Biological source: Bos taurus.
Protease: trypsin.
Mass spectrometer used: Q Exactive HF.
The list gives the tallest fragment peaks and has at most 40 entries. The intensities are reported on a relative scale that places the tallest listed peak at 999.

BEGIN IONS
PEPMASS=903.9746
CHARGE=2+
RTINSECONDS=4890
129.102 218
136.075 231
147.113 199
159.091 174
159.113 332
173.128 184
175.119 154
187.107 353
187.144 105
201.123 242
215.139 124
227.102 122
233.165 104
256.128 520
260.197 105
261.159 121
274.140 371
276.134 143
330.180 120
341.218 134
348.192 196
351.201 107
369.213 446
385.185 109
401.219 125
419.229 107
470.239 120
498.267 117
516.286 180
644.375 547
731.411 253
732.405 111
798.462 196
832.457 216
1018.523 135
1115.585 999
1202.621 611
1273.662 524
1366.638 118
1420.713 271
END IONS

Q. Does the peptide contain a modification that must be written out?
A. The answer is no.

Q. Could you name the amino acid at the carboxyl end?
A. That is lysine (K).

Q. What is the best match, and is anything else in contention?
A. SVSLFASPWTSPTWLK
Certainty: secure, 99%
Runners-up: none close

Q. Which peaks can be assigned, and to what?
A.
y(1)-18	129.102
y(1)	147.113
imm W	159.091
a(2)	159.113
internal SL-28	173.128
b(2)	187.107
internal SL	201.123
internal LF-28	233.165
b(3)-18	256.128
y(2)	260.197
internal LF	261.159
b(3)	274.140
internal SLF-18	330.180
internal SLF	348.192
b(4)-18	369.213
internal PWT	385.185
internal TWL	401.219
internal SLFA	419.229
internal PTWL	498.267
b(5)-18	516.286
y(5)	644.375
y(6)	731.411
y(7)	832.457
y(8)	1018.523
y(9)	1115.585
y(10)	1202.621
y(11)	1273.662
y(12)	1420.713

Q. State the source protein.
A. Lysosomal acid glucosylceramidase (GBA1, Q2KHZ8), residues 210 to 225.

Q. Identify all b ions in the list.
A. b2 and b3.